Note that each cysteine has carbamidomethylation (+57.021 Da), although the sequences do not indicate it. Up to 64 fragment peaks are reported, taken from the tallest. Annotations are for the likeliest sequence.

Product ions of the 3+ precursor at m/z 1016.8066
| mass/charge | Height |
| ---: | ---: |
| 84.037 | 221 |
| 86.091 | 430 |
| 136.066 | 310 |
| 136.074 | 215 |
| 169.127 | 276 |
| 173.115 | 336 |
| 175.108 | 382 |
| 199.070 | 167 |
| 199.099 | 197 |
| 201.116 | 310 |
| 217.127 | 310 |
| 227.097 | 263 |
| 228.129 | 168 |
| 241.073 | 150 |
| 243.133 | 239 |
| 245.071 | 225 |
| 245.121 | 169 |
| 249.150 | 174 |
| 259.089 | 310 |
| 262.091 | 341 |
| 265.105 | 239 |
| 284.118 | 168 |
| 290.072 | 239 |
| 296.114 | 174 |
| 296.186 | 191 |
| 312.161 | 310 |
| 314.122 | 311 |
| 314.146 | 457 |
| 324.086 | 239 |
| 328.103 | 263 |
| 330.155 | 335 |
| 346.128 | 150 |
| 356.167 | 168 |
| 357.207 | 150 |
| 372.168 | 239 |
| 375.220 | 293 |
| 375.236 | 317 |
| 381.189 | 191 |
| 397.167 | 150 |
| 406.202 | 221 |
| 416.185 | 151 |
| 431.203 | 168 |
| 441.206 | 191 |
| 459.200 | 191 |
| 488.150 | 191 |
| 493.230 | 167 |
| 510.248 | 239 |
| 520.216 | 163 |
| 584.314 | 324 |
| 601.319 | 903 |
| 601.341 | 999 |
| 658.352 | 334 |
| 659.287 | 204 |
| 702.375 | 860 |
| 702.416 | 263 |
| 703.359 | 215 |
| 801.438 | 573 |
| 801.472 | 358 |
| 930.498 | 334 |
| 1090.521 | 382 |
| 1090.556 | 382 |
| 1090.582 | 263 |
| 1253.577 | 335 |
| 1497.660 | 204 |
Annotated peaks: 375.236 y3 +SIR; 601.341 y5 +PE; 702.375 y6 +T; 801.438 y7 +V; 930.498 y8 +E; 1090.521 y9 +C; 1253.577 y10 +Y; 1497.660 y12 +DE; 584.314 y5-NH3; 346.128 internal-EES; 493.230 internal-SLEY; 136.074 immonium Y
Top hit: IMSLEESLEYLNEDEYCEVTPESIR
ID confidence: fairly confident, 90%
Modifications: only the fixed ones | Error: +11.5 ppm | Explained intensity: 26% | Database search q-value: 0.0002 | From protein: Large ribosomal subunit assembly factor BipA (bipA, O07631) | Residues: 564-588 | Species: Bacillus subtilis

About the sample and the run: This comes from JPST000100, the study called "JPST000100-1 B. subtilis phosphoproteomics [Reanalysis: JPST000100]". organism=Bacillus subtilis. Proteins were subjected to digestion with trypsin. Acquired on TripleTOF 5600.